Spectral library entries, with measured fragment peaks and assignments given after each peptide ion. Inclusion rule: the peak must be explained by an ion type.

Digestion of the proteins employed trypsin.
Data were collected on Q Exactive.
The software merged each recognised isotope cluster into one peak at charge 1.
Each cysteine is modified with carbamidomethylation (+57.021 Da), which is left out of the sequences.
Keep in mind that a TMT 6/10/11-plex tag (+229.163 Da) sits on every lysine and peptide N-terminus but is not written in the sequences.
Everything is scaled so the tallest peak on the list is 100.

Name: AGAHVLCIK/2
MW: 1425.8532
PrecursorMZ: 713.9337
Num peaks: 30
209.140 4 int HV-CO
230.170 100 cleaved tag
237.135 5 int HV
266.125 7 int GAH
273.212 13 a1
283.666 4 b4++
301.207 16 b1
330.234 4 a2
333.199 5 b5++
358.229 25 b2
365.193 6 int GAHV
376.276 43 y1
401.271 21 a3
429.266 38 b3
489.360 15 y2
538.330 29 a4
566.325 70 b4
637.399 16 a5
649.391 33 y3
665.393 35 b5
750.485 3 a6
762.474 44 y4
778.478 19 b6
861.543 23 y5
910.514 6 a7
938.509 13 b7
998.603 10 y6
1051.598 5 b8
1126.663 6 y8
1426.867 60 parent
Conf.: almost certain

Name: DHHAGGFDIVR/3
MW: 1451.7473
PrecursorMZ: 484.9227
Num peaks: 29
120.081 16 Imm-F
158.092 15 y1-NH3
175.119 51 y1
181.108 7 int HA-CO
209.103 6 int HA
229.118 4 int DI
230.170 22 cleaved tag
257.161 8 y2-NH3
262.119 5 int GGF
263.103 8 int FD
274.188 4 y2
275.125 5 int HH
320.124 6 int GFD
345.197 86 b1
345.679 3 b4++
377.146 20 int GGFD
387.271 27 y3
454.261 49 a2
464.245 15 b2-H2O
482.256 100 b2
502.298 6 y4
591.320 21 a3
619.315 14 b3
706.389 5 y6
747.374 4 b5
763.410 30 y7
804.395 3 b6
834.447 32 y8
1066.491 5 b8
Conf.: almost certain

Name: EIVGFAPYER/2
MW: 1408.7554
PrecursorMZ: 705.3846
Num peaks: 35
120.081 23 Imm-F
136.076 13 Imm-Y
157.108 4 y1-H2O
158.092 12 y1-NH3
169.097 4 int AP
175.119 79 y1
230.170 90 cleaved tag
233.128 28 int PY-CO
261.123 20 int PY
287.135 10 y2-NH3
293.113 7 int YE
304.161 6 y2
331.218 41 a1
359.212 100 b1
390.166 15 int PYE
444.302 24 a2
450.198 8 y3-NH3
461.202 4 int APYE
472.297 53 b2
543.370 7 a3
547.251 40 y4-NH3
564.278 23 y4
571.365 29 b3
618.288 9 y5-NH3
628.386 62 b4
635.315 11 y5
747.460 29 a5
775.455 57 b5
782.382 6 y6
818.496 7 a6
839.404 33 y7
846.492 53 b6
938.473 29 y8
1051.557 34 y9
1409.758 84 parent
Conf.: almost certain

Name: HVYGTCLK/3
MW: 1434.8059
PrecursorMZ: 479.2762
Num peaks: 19
133.043 17 Imm-C(cam)
136.076 66 Imm-Y
221.092 3 int YG
230.170 93 cleaved tag
339.234 15 a1
343.695 4 b4++
367.229 100 b1
376.276 89 y1
385.212 4 b5-H2O++
438.302 10 a2
466.297 62 b2
489.360 48 y2
601.366 10 a3
629.360 15 b3
649.391 20 y3
686.383 9 b4
750.439 4 y4
769.418 6 b5-H2O
807.459 5 y5
Conf.: almost certain

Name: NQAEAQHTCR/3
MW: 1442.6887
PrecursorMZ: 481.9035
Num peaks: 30
158.093 10 y1-NH3
175.119 49 y1
221.104 13 int HT-H2O
230.170 47 cleaved tag
239.114 12 int HT
262.086 7 int TC
318.123 10 y2-NH3
335.150 19 y2
344.213 45 b1
419.171 7 y3-NH3
436.198 67 y3
444.277 20 a2
455.245 7 b2-NH3
472.272 100 b2
515.315 18 a3
526.284 6 b3-NH3
543.310 71 b3
555.246 19 y4-H2O
556.230 8 y4-NH3
573.257 72 y4
644.357 26 a4
655.326 6 b4-NH3
672.352 80 b4
683.304 11 y5-H2O
684.288 22 y5-NH3
701.315 15 y5
743.389 22 b5
772.353 19 y6
871.447 11 b6
901.395 9 y7
Conf.: almost certain

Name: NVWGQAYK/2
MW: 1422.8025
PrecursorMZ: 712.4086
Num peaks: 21
136.076 4 Imm-Y
230.170 100 cleaved tag
316.218 11 a1
344.213 62 b1
376.276 48 y1
415.287 28 a2
443.282 36 b2
539.339 21 y2
601.365 4 a3
610.376 21 y3
629.361 14 b3
686.383 9 b4
703.408 4 parent-H2O++
721.410 4 y4-NH3
738.435 4 y4
786.447 4 a5
795.457 25 y5
814.441 16 b5
885.477 8 b6
981.536 16 y6
1080.602 5 y7
Conf.: almost certain